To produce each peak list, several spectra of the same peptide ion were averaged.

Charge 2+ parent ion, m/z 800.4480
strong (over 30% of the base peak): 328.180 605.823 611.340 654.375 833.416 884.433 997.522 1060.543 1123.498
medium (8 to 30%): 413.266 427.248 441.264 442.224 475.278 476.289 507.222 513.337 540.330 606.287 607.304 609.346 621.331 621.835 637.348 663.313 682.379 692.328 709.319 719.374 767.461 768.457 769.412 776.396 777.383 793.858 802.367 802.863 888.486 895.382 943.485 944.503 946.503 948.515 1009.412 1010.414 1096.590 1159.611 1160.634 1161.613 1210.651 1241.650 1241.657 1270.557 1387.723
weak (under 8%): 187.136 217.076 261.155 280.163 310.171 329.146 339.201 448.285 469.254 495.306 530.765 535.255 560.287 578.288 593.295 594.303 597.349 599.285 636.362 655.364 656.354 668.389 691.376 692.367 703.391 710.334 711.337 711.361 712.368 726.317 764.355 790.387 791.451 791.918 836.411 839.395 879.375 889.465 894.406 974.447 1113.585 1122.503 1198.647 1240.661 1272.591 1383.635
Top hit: VLDLVNIGIQC(+57.02)SLR
Assignment confidence: 99%
Modified residues: carbamidomethylation on C11
Chemical formula: C69H122N20O21S
Intensity explained: 31%
Bond coverage: 9 of 13
Annotation:
mz,ion
310.171,b_3-H2O
328.180,b_3
413.266,a_4
441.264,b_4
442.224,internal DLVN
530.765,y_9^2+
535.255,y_4
540.330,b_5
636.362,b_6-H2O
637.348,b_6-NH3
654.375,b_6
663.313,y_5
767.461,b_7
776.396,y_6
791.918,p-NH3^2+
833.416,y_7
946.503,y_8
1060.543,y_9
1159.611,y_10
1160.634,y_10 13C
1387.723,y_12

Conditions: The biological material was derived from Zea mays. Precursors were fragmented using CID.